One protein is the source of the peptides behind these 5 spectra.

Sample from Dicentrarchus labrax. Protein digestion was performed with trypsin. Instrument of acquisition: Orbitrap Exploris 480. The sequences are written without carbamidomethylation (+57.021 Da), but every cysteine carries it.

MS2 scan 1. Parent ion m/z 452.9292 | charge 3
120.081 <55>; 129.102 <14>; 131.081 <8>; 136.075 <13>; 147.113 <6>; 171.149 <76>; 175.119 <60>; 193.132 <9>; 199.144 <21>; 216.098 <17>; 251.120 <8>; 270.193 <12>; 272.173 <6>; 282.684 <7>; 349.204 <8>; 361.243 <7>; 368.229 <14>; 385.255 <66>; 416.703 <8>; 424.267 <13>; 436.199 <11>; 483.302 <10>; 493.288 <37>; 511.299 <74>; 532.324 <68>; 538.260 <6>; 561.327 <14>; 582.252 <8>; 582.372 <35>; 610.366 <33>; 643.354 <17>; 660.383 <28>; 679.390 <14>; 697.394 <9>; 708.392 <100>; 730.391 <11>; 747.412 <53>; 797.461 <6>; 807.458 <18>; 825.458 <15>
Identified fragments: 175.119 (y1 +R), 385.255 (y3 +PL), 193.132 (y3(2+)), 532.324 (y4 +F), 660.383 (y5 +Q), 747.412 (y6 +S), 270.193 (b2 +RI), 424.267 (b4 +PG), 511.299 (b5 +S), 610.366 (b6 +V), 697.394 (b7 +S), 349.204 (b7(2+)), 825.458 (b8 +Q), 368.229 (y3-17), 643.354 (y5-17), 730.391 (y6-17), 493.288 (b5-18), 679.390 (b7-18), 483.302 (a5), 582.372 (a6), 797.461 (a8), 216.098 (SQ internal), 120.081 (imm F)
Call: RIPGSVSQFPLR (high)
Further peaks fit a co-eluting peptide: VVFAETLK, 2+, precursor 453.77. Ions: 147.113 (y1), 199.144 (b2), 361.243 (y3), 561.327 (y5), 708.392 (y6), 807.458 (y7)

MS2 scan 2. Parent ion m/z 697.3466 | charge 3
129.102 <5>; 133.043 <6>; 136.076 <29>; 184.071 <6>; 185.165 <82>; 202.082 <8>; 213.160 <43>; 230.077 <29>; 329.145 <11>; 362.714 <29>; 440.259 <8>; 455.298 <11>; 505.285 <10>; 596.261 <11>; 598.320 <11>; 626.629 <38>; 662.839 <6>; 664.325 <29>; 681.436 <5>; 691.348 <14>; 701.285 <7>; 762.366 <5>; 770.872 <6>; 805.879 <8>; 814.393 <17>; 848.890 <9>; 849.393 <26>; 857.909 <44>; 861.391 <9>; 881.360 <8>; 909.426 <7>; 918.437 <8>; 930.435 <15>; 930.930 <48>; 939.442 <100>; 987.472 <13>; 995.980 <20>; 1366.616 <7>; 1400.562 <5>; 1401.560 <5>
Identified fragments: 440.259 (y4), 362.714 (y6(2+) +QR), 505.285 (y8(2+) +RE), 598.320 (y10(2+) +GE), 662.839 (y11(2+) +E), 770.872 (y13(2+) +SE), 814.393 (y14(2+) +S), 857.909 (y15(2+) +S), 939.442 (y16(2+) +Y), 626.629 (y16(3+)), 995.980 (y17(2+) +L), 664.325 (y17(3+)), 213.160 (b2 +VL), 1366.616 (b12), 762.366 (y13-17(2+)), 805.879 (y14-17(2+)), 849.393 (y15-17(2+)), 930.435 (y16-18(2+)), 930.930 (y16-17(2+)), 987.472 (y17-17(2+)), 185.165 (a2), 691.348 (parent-18(3+)), 136.076 (imm Y)
Call: VLYSSSEEGEREQRPAPR (high)

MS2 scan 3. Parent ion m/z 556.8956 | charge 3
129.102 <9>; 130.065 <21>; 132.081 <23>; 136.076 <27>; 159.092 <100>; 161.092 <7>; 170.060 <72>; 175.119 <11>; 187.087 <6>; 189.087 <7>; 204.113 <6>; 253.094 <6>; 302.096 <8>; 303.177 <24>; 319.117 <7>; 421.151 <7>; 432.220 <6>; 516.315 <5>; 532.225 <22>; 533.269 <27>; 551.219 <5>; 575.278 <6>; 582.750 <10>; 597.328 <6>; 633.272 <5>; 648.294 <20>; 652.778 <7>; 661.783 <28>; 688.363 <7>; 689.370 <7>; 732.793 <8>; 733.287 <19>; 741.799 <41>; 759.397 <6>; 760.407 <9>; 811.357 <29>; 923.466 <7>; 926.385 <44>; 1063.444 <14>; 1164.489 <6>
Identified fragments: 175.119 (y1 +R), 303.177 (y2 +Q), 432.220 (y3 +E), 533.269 (y4 +T), 648.294 (y5 +D), 811.357 (y6 +Y), 926.385 (y7 +D), 1063.444 (y8 +H), 532.225 (y8(2+)), 1164.489 (y9 +T), 582.750 (y9(2+)), 633.272 (y10(2+) +T), 661.783 (y11(2+) +G), 741.799 (y12(2+) +C), 652.778 (y11-18(2+)), 732.793 (y12-18(2+)), 733.287 (y12-17(2+)), 551.219 (parent-17(3+)), 253.094 (HD internal), 136.076 (imm Y), 159.092 (imm W)
Call: WCGTTHDYDTEQR (high)

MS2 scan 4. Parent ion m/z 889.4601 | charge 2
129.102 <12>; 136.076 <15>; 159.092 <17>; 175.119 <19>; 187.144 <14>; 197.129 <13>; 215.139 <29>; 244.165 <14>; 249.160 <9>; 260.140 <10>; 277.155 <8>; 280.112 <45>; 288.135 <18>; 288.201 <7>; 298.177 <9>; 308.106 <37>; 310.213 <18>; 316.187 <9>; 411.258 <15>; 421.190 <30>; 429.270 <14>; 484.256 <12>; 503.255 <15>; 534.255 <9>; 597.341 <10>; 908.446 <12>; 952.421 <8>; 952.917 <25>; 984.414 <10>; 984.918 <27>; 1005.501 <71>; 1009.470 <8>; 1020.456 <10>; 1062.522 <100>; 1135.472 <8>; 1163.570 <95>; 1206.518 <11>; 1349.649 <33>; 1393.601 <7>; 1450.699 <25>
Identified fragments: 175.119 (y1 +R), 908.446 (y8), 1005.501 (y9 +P), 503.255 (y9(2+)), 1062.522 (y10 +G), 1163.570 (y11 +T), 1349.649 (y12 +W), 1450.699 (y13 +T), 215.139 (b2 +IT), 429.270 (b4 +IT), 197.129 (b2-18), 310.213 (b3-18), 411.258 (b4-18), 597.341 (b5-18), 187.144 (a2), 260.140 (TW-28 internal), 288.135 (TW internal), 298.177 (TIT-18 internal), 316.187 (TIT internal), 136.076 (imm Y), 159.092 (imm W)
Call: ITITWTGPPSEVTGYR (high)

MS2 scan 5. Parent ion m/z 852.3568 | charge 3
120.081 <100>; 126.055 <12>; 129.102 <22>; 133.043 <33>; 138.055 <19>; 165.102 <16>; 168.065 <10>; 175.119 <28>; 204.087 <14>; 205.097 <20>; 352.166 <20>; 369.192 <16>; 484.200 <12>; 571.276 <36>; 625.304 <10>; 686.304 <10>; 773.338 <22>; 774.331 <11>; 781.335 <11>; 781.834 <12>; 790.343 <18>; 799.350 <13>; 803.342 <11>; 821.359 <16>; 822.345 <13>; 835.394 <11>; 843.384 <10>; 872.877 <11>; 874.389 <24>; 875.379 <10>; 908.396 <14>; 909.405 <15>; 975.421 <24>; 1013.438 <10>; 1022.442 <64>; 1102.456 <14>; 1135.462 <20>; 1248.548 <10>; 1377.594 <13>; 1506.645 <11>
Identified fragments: 175.119 (y1 +R), 571.276 (y5), 686.304 (y6 +D), 773.338 (y7 +S), 874.389 (y8 +T), 975.421 (y9 +T), 1135.462 (y10 +C), 1248.548 (y11 +L), 1377.594 (y12 +E), 1506.645 (y13 +E), 822.345 (y14(2+) +H), 872.877 (y15(2+) +T), 908.396 (y16(2+) +A), 1022.442 (y18(2+) +PM), 1102.456 (y19(2+) +C), 205.097 (b2 +FG), 352.166 (b3 +F), 1013.438 (y18-18(2+)), 120.081 (imm F), 133.043 (imm C(cam))
Call: FGFCPMATHEELCTTSDGAMHR (high)

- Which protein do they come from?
  Fibronectin (fn1b, A0A8C4NUH6).